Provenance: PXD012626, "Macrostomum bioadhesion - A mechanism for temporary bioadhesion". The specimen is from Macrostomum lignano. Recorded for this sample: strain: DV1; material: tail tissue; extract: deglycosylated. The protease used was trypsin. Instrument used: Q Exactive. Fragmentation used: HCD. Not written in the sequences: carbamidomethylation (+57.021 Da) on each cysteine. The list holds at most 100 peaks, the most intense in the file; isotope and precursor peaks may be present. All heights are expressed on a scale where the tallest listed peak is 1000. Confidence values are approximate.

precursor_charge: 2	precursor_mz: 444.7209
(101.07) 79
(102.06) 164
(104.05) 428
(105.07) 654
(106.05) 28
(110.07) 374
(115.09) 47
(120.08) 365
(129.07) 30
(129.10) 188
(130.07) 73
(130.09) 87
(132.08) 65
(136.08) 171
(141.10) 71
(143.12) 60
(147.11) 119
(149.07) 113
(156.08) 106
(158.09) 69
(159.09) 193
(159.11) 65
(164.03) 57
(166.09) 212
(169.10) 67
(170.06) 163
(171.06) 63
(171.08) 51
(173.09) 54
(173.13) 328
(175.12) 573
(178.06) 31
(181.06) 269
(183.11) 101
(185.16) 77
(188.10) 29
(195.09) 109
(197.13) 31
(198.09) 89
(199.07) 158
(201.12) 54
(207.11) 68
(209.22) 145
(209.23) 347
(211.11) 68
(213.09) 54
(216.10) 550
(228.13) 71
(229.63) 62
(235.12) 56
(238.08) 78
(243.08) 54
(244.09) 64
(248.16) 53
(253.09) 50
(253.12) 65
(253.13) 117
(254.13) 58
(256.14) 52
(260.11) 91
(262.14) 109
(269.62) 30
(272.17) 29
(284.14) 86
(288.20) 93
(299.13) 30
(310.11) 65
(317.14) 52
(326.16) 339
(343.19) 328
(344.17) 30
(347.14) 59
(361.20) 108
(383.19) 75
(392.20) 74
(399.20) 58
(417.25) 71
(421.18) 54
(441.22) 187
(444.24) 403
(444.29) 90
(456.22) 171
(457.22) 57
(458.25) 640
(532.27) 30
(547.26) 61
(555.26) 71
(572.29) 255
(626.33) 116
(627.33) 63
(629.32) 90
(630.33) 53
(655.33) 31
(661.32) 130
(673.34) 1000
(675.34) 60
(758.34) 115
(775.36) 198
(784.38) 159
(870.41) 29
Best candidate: SQTNPWR
Chance of being right: 99%
Modified residues: none
Calculated mass: 887.4250 Da
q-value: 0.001
Neutral mass: 887.427 Da
Order taken from the database: S1-Q2
Peak assignments: 175.12 is y_1 | 361.20 is y_2 | 458.25 is y_3 | 572.29 is y_4 | 673.34 is y_5 | 216.10 is b_2 | 317.14 is b_3 | 158.09 is y_1-NH3 | 343.19 is y_2-H2O | 344.17 is y_2-NH3 | 441.22 is y_3-NH3 | 555.26 is y_4-NH3 | 655.33 is y_5-H2O | 784.38 is y_6-NH3 | 392.20 is y_6-H2O++ | 198.09 is b_2-H2O | 199.07 is b_2-NH3 | 299.13 is b_3-H2O | 188.10 is a_2 | 101.07 is immonium Q | 159.09 is immonium W
Likely also present: MQSLNEGLGHDK (3+), giving 147.11 is y_1 | 260.11 is b_2 | 262.14 is y_2 | 347.14 is b_3 | 399.20 is y_3 | 456.22 is y_4 | 626.33 is y_6